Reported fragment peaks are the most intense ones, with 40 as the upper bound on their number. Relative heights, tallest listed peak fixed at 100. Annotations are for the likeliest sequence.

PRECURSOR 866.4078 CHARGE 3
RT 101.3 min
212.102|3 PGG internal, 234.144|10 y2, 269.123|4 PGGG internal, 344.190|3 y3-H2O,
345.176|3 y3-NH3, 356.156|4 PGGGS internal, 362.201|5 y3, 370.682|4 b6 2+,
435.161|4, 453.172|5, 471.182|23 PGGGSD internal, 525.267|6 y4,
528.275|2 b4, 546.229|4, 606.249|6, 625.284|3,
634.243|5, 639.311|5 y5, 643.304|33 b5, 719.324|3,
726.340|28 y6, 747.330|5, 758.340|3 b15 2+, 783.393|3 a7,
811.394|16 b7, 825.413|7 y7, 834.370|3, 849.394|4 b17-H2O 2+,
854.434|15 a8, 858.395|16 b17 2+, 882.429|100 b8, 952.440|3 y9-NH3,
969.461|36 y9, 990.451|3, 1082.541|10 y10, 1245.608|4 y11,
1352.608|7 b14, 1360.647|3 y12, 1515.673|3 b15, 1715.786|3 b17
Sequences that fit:
- RLEEDPAAPGGGSDYLSGVSNYQSK (confident, 99%)
Modifications: none; Backbone bonds with an ion: 16 of 24; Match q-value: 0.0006; Observed mass: 2596.202 Da; Order not fixed by the main ion series: R1-E4, P9-S13, S24-K25

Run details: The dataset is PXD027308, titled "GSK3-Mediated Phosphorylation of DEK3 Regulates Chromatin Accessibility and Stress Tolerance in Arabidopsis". The sample was taken from Arabidopsis thaliana. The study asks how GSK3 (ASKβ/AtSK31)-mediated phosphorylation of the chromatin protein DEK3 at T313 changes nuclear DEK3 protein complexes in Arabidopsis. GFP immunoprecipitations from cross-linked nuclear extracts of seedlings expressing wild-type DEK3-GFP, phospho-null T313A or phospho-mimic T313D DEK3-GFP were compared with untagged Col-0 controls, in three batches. Sample details: material: seedling nuclei; time: 10 days old; genotype: DEK3 T313D-GFP (phospho-mimic); treatment: GFP immunoprecipitation; extract: anti-GFP pull-down of cross-linked nuclear extract. Digestion enzyme: trypsin. The mass spectrometer used was Q Exactive, with HCD as the fragmentation method.